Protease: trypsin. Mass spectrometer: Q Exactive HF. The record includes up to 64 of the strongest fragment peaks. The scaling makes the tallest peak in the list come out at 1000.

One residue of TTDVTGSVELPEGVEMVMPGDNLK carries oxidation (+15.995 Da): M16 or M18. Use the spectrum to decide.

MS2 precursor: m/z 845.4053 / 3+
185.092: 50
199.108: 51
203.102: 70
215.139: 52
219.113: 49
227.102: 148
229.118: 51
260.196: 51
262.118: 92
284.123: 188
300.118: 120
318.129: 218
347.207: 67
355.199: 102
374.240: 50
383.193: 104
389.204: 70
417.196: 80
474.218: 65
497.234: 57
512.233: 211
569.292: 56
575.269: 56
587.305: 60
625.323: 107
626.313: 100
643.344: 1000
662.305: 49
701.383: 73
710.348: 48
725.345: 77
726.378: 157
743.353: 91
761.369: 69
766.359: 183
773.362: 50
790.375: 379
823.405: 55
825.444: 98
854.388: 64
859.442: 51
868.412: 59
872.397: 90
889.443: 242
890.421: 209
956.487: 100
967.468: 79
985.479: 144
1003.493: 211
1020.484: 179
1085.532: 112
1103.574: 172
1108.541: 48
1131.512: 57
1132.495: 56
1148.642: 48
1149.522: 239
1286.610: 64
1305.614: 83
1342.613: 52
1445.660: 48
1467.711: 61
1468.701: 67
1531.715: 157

So it is M18: TTDVTGSVELPEGVEMVM(ox)PGDNLK. Compatible with y7 at 790.375 and y8 at 889.443: M18. Not compatible: M16.

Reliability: 99%
Labelled peaks: 185.092 b2-H2O | 199.108 int. PE-CO | 203.102 b2 | 227.102 int. PE | 229.118 int. VE | 260.196 y2 | 284.123 int. PEG | 300.118 b3-H2O | 318.129 b3 | 374.240 y3 | 383.193 int. PEGV | 389.204 a4 | 417.196 b4 | 497.234 int. PGDNL | 512.233 int. PEGVE | 575.269 b6 | 625.323 y6-H2O | 626.313 y6-NH3 | 643.344 y6 | 662.305 b7 | 726.378 y7-CH4SO | 743.353 b8-H2O | 761.369 b8 | 766.359 y14(2+) | 790.375 y7 | 825.444 y8-CH4SO | 872.397 b9-H2O | 889.443 y8 | 890.421 b9 | 956.487 y9-CH4SO | 985.479 b10-H2O | 1003.493 b10 | 1020.484 y9 | 1085.532 y10-CH4SO | 1131.512 y10-H2O | 1132.495 y10-NH3 | 1149.522 y10 | 1286.610 b13 | 1305.614 y12 | 1467.711 y14-CH4SO | 1531.715 y14